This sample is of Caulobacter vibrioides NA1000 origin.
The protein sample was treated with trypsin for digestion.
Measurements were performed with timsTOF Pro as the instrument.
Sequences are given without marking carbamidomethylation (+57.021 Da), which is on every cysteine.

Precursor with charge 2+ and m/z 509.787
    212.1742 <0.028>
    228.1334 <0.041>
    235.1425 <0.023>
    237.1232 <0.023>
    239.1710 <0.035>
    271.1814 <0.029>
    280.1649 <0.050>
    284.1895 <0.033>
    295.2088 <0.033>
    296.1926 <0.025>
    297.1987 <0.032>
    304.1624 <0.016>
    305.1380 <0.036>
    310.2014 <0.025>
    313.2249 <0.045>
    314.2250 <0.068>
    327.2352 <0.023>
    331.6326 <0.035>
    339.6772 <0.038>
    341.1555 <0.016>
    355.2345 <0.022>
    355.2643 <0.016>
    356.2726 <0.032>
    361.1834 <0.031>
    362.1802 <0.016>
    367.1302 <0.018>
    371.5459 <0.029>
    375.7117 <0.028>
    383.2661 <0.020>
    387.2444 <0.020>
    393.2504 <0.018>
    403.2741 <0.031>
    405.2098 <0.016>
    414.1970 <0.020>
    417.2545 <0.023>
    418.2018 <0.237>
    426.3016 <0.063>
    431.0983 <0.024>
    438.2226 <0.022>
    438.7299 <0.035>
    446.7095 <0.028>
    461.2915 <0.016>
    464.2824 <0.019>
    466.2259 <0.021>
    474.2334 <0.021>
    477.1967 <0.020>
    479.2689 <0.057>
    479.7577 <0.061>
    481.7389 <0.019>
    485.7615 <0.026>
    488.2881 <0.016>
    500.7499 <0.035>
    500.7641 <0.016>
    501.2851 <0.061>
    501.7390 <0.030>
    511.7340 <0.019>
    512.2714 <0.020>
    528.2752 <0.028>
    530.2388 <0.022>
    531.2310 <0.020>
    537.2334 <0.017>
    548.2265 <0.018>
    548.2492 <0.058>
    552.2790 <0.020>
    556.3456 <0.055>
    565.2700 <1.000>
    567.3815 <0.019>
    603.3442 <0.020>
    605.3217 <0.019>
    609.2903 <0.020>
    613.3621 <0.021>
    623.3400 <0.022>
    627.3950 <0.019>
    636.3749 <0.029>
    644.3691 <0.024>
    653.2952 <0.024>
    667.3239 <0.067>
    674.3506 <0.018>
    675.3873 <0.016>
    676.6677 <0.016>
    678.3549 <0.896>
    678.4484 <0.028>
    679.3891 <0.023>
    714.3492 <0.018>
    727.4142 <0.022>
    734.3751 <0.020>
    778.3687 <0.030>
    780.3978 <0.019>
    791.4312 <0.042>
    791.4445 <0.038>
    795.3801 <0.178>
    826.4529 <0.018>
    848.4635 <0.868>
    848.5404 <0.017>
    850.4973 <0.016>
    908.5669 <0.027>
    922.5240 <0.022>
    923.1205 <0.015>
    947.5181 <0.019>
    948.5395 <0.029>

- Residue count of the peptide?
  10 residues long.

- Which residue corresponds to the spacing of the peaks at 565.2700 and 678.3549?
  With a residue mass of 113.0841, leucine or isoleucine (L/I) matches the gap of 113.0849.

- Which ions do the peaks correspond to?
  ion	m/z
y2 +ER	304.1624
y3 +G	361.1834
y4 +G	418.2018
y5 +F	565.2700
y6 +L	678.3549
y6^2+	339.6772
y7 +L	791.4445
y8 +G	848.4635
y9 +V	947.5181
b3 +AVG	228.1334
y5-NH3	548.2492
b9-H2O	826.4529
int. VGLL	383.2661

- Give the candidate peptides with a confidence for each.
  AVGLLFGGER (confidence 0.99)

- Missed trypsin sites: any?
  The peptide contains none.